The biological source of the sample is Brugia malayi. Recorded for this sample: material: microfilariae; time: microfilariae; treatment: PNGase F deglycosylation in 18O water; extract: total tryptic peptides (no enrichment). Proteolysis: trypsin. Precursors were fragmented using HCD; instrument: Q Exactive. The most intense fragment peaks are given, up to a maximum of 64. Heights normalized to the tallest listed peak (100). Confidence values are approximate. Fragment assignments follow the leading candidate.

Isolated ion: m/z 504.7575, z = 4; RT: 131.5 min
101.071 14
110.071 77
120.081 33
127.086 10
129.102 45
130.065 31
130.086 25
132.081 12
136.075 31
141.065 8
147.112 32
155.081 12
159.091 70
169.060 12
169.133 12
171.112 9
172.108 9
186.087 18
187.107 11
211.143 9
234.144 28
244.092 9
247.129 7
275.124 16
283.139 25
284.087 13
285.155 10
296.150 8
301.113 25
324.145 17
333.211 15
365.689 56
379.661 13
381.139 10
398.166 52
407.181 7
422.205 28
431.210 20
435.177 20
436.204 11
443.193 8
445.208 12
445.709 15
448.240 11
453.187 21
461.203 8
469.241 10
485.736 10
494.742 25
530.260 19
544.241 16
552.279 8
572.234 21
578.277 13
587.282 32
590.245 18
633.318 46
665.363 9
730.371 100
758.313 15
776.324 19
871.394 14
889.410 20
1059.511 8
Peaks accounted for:
y1 +K: 147.112
y2 +S: 234.144
y3 +V: 333.211
y4 +D: 448.240
y6 +GQ: 633.318
y7 +P: 730.371
y7++: 365.689
b3 +EWH: 453.187
b4 +H: 590.245
b5 +W: 776.324
b6 +L: 889.410
b6++: 445.208
b7++ +V: 494.742
b8 +A: 1059.511
b8++: 530.260
b9++ +N: 587.282
y1-H2O: 129.102
y1-NH3: 130.086
y4-NH3: 431.210
b3-H2O: 435.177
b4-H2O: 572.234
b5-H2O: 758.313
b5-H2O++: 379.661
b6-H2O: 871.394
b6-H2O++: 436.204
b7-H2O++: 485.736
b9-H2O++: 578.277
int PG-CO: 127.086
int PG: 155.081
int VA: 171.112
int AN: 186.087
int VS: 187.107
int IP: 211.143
int QD: 244.092
int HH-CO: 247.129
int HH: 275.124
int PGQ: 283.139
int VAN: 285.155
int WH-CO: 296.150
int GQD: 301.113
int WH: 324.145
int PGQD: 398.166
int WHH: 461.203
Q immonium: 101.071
H immonium: 110.071
W immonium: 159.091
Peptide call: EWHHWLVANIPGQDVSK
Estimated probability: 0.99
Mods: none; Chemical formula: C93H134N26O25; Bond coverage: 13 of 16; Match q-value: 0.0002; From protein: Bm3952, isoform b (Bm1_41005, A0A0H5SCA5); Protein positions: 126-142; Taxon: Brugia malayi; Measured neutral mass: 2015.001 Da